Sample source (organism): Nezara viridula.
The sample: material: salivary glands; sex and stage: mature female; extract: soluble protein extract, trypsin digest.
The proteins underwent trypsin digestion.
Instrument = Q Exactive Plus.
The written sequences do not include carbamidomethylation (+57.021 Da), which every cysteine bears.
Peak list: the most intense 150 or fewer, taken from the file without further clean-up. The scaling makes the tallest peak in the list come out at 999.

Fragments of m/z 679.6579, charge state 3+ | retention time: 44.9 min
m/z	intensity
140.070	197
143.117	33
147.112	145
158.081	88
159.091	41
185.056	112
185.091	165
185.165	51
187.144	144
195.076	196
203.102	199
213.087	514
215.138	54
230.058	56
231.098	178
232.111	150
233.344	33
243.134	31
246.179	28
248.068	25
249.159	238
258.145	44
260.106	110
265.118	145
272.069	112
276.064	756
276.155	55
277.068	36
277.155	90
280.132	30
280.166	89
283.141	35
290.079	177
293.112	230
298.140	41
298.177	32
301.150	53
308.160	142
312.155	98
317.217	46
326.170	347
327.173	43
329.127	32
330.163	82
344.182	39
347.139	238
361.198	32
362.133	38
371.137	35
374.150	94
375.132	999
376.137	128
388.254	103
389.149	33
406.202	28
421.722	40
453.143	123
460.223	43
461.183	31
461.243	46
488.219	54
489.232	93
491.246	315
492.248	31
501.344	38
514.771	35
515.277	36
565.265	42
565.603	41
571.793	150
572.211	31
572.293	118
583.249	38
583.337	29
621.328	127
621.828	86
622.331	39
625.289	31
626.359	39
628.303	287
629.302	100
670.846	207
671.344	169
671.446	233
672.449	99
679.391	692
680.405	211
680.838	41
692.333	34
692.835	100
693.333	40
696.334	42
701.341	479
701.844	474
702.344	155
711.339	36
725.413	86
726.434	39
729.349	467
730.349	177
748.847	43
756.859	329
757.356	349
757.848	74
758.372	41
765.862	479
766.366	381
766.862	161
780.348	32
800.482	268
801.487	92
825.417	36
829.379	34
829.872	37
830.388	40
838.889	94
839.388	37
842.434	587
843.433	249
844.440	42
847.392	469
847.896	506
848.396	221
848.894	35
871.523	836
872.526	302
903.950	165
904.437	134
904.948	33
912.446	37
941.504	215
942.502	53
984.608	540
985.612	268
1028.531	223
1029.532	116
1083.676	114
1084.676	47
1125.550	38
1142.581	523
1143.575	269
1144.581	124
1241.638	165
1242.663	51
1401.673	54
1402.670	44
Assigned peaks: 147.11 -> y1 | 187.14 -> TL-CO internal | 203.10 -> a2 | 213.09 -> b2-H2O | 215.14 -> TL internal | 231.10 -> b2 | 232.11 -> CV-CO internal | 249.16 -> LY-CO internal | 258.15 -> y2-H2O | 260.11 -> CV internal | 265.12 -> YE-CO internal | 272.07 -> EC-H2O internal | 276.16 -> y2 | 277.16 -> LY internal | 283.14 -> VNS-H2O internal | 290.08 -> EC internal | 293.11 -> YE internal | 301.15 -> VNS internal | 326.17 -> b3-H2O | 327.17 -> b3-H2O M+1 | 344.18 -> b3 | 371.14 -> ECV-H2O internal | 374.15 -> CVN internal | 389.15 -> ECV internal | 421.72 -> y7²⁺ | 453.14 -> YEC internal | 461.18 -> CVNS internal | 489.23 -> b4-H2O | 491.25 -> y4 | 492.25 -> y4 M+1 | 514.77 -> y9²⁺ | 515.28 -> y9²⁺ M+1 | 565.27 -> y14³⁺ | 565.60 -> y14³⁺ M+1 | 571.79 -> y10²⁺ | 572.29 -> y10²⁺ M+1 | 621.33 -> y11²⁺ | 621.83 -> y11²⁺ M+1 | 622.33 -> y11²⁺ M+2 | 628.30 -> y5 | 629.30 -> y5 M+1 | 692.33 -> y12-H2O²⁺ | 692.84 -> y12-NH3²⁺ | 693.33 -> y12-NH3²⁺ M+1 | 701.34 -> y12²⁺ | 701.84 -> y12²⁺ M+1 | 702.34 -> y12²⁺ M+2 | 711.34 -> y6-H2O | 729.35 -> y6 | 730.35 -> y6 M+1 | 756.86 -> y13-H2O²⁺ | 757.36 -> y13-NH3²⁺ | 765.86 -> y13²⁺ | 766.37 -> y13²⁺ M+1 | 766.86 -> y13²⁺ M+2 | 825.42 -> y7-NH3 | 838.89 -> y14-NH3²⁺ | 839.39 -> y14-NH3²⁺ M+1 | 842.43 -> y7 | 843.43 -> y7 M+1 | 844.44 -> y7 M+2 | 847.39 -> y14²⁺ | 847.90 -> y14²⁺ M+1 | 848.40 -> y14²⁺ M+2 | 848.89 -> y14²⁺ M+3 | 941.50 -> y8 | 942.50 -> y8 M+1 | 1028.53 -> y9 | 1029.53 -> y9 M+1 | 1125.55 -> y10-NH3 | 1142.58 -> y10 | 1143.58 -> y10 M+1 | 1144.58 -> y10 M+2 | 1241.64 -> y11 | 1401.67 -> y12 | 1402.67 -> y12 M+1
Ranked matches:
1. ETLYECVNSVLTHSQEK | 99%
Mods: only the fixed ones
Theoretical neutral mass: 2035.9521 Da
Explained intensity: 58%
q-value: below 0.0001
Species: Nezara viridula
Observed mass: 2035.952 Da
Another precursor seems to contribute: CDVIAEGIIAAVK/2 at m/z 679.87, with 246.18 -> y2 | 276.06 -> b2 | 317.22 -> y3 | 375.13 -> b3 | 388.25 -> y4 | 488.22 -> b4 | 671.45 -> y7 | 800.48 -> y8 | 871.52 -> y9 | 984.61 -> y10 | 1083.68 -> y11